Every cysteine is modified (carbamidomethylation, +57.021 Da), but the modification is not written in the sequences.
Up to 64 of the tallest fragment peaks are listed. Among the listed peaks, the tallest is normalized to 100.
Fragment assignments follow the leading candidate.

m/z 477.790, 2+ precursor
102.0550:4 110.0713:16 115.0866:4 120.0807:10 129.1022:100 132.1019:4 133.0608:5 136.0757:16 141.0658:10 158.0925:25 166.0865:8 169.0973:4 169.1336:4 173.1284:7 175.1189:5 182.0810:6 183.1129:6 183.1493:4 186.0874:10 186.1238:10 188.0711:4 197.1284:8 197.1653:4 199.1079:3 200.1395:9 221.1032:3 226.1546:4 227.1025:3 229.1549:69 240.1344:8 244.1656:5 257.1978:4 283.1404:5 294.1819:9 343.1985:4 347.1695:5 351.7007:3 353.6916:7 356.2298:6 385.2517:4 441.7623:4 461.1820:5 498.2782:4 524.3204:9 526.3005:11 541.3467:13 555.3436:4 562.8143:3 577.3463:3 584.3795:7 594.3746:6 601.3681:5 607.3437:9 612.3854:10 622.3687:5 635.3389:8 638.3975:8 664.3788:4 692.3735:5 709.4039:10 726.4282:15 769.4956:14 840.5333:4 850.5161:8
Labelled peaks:
ion	m/z
y1 +L	132.1019
y2 +P	229.1549
y3 +N	343.1985
y5 +KL	584.3795
y7 +GK	769.4956
y7 2+	385.2517
y8 +A	840.5333
b2 +NA	186.0874
b6	612.3854
b7 +N	726.4282
b6-H2O	594.3746
b7-NH3	709.4039
a2	158.0925
int. KLN	356.2298
Assignment: NAGKKLNPL
Match confidence: very high
Elemental formula: C42H75N13O12 | Monoisotopic mass: 953.5658 Da | Backbone bonds with an ion: 6 of 8 | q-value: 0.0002 | Organism: Caenorhabditis elegans | Neutral mass: 953.565 Da | Cleavage: one end was not made by the enzyme | Residues the ladder does not order: G3-K4, K5-L6

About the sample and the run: The material is from Caenorhabditis elegans. Digestion: chymotrypsin.